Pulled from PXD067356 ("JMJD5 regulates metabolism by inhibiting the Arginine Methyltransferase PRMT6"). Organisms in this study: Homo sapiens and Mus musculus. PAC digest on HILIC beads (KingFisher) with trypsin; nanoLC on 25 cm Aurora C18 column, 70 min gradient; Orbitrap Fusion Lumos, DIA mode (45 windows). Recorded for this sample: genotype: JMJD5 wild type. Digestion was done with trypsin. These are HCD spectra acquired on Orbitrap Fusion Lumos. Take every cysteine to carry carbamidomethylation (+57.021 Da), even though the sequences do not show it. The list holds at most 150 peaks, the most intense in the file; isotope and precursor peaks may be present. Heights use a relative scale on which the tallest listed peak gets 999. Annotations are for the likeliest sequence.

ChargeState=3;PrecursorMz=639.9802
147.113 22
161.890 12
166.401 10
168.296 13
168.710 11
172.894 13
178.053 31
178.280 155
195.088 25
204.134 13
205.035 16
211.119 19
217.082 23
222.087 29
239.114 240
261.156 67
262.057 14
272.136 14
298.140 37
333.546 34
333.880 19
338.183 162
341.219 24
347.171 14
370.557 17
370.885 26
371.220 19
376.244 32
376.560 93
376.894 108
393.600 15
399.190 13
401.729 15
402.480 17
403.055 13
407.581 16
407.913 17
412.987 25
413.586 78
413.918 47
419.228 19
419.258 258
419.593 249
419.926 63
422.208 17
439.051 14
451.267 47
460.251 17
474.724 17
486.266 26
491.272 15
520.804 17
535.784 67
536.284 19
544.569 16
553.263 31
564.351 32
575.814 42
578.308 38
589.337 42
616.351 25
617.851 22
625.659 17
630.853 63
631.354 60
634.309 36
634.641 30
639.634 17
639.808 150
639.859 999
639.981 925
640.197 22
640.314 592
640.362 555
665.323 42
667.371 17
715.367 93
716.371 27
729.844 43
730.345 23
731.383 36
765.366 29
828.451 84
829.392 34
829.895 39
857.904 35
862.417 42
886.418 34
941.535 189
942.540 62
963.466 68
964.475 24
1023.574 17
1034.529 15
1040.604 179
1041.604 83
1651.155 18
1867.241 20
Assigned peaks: y1 147.113 | y2 204.134 | y3 261.156 | b2 272.136 | y5 460.251 | b4 486.266 | y11++ 553.263 | precursor-NH3+++ 634.309 | precursor-NH3+++ 13C 634.641 | precursor+++ 639.981 | precursor+++ 13C 640.314 | b12++ 665.323 | b13++ 729.844 | b13++ 13C 730.345 | b14++ 765.366 | b15++ 829.392 | b15++ 13C 829.895 | b16++ 857.904 | b17++ 886.418
Best match: RDTIPTEGRSTDEAQGGK (highly likely)
Modifications: none
Calculated monoisotopic mass: 1916.9188 Da
Precursor error: -0.0 ppm
Intensity explained: 28%
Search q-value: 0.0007
Protein: Adenomatous polyposis coli protein (APC, P25054)
Location: 1687-1704
Organism: Homo sapiens
Neutral mass: 1916.919 Da
Order not shown by the fragments: R1-D2, T3-I4, P5-E7, G8-D12